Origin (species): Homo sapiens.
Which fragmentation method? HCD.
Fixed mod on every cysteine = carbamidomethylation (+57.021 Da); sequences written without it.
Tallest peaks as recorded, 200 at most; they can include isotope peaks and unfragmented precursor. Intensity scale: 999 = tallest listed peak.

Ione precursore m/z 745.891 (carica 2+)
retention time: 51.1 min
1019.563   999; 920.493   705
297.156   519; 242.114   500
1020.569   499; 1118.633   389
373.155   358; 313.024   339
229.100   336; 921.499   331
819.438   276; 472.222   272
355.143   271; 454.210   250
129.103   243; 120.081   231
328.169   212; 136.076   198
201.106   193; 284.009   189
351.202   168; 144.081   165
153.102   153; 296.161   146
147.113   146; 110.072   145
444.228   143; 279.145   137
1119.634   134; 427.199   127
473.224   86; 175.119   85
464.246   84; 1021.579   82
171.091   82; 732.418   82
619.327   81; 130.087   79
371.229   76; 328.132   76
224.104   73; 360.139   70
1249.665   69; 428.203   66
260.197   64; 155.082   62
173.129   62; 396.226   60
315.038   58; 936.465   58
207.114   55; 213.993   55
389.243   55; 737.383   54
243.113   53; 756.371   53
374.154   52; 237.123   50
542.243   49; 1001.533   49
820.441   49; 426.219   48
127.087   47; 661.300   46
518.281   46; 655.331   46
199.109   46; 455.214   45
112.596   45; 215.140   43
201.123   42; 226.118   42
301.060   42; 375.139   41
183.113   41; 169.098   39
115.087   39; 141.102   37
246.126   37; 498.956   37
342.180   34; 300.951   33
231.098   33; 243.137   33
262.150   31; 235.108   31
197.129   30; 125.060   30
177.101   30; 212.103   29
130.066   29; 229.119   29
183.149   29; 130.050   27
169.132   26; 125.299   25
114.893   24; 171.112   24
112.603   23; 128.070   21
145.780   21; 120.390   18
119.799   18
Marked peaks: 127.087 GP-28 internal, 129.103 y1-18, 130.087 y1-17, 147.113 y1, 155.082 GP internal, 173.129 VT-28 internal, 183.113 VT-18 internal, 197.129 LT-18 internal, 201.106 PM-28 internal, 201.123 VT internal, 215.140 LT internal, 224.104 b3-18, 229.100 PM internal, 231.098 TE internal, 242.114 b3, 260.197 y2, 328.169 PMV internal, 355.143 b4-18, 360.139 TEE internal, 371.229 y3-18, 373.155 b4, 389.243 y3, 444.228 a5, 454.210 b5-18, 455.214 b5-18+i, 472.222 b5, 473.224 LTEE internal, 518.281 y4, 619.327 y5, 732.418 y6, 737.383 p-17(2+), 819.438 y7, 820.441 y7+i, 920.493 y8, 921.499 y8+i, 1019.563 y9, 1020.569 y9+i, 1021.579 y9+2i, 1118.633 y10, 1119.634 y10+i, 1249.665 y11
Ranked matches:
* SGPMVVTSLTEELK (very high)
Modifications: none | Elemental formula: C64H111N15O23S | Calculated monoisotopic mass: 1489.7698 Da | Explained intensity: 62% | Source protein: Suppressor of cytokine signaling 6 (SOCS6, O14544) | Protein's organism: Homo sapiens | Precursor neutral mass: 1489.767 Da | Order not shown by the fragments: S1-P3